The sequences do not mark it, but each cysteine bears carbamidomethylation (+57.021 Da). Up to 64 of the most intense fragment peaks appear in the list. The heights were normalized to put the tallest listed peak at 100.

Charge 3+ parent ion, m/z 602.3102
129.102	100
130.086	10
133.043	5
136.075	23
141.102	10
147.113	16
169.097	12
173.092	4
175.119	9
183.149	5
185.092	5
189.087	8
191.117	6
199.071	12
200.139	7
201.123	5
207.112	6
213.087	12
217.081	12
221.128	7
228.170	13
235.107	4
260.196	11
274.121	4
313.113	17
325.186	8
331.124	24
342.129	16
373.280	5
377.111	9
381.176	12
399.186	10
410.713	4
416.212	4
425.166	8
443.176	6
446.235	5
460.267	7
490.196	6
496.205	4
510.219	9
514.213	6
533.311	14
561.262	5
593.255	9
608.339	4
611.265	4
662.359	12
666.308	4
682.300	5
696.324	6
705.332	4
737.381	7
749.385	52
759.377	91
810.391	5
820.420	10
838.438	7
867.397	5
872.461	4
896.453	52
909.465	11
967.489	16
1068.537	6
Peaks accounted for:
ion	m/z
y1 +K	147.113
y2 +L	260.196
y3 +L	373.280
y4 +C	533.311
y5 +E	662.359
y6 +S	749.385
y7 +F	896.453
y8 +A	967.489
y9 +T	1068.537
y12++ +PDE	705.332
b2 +VK	228.170
b6	608.339
b7 +E	737.381
b9 +TA	909.465
y1-H2O	129.102
y1-NH3	130.086
y12-H2O++	696.324
b8-H2O	820.420
b8-H2O++	410.713
b9-H2O++	446.235
int. PDE	342.129
int. SEC	377.111
int. PAPD	381.176
int. PDET	443.176
int. SECL	490.196
int. PAPDE	510.219
int. PDETA	514.213
int. PAPDET	611.265
Imm-C(cam)	133.043
Proposed peptide: VKPAPDETAFSECLLK, probability 0.99
PTMs: only the fixed ones; Molecular formula: C80H129N19O26S; Theoretical neutral mass: 1803.9077 Da; Precursor mass error: +0.6 ppm; Intensity explained: 54%; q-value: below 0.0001

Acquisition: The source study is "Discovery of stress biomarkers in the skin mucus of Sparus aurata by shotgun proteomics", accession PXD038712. Species sampled: Sparus aurata. Digestion of the proteins employed trypsin. The spectra were recorded on Q Exactive.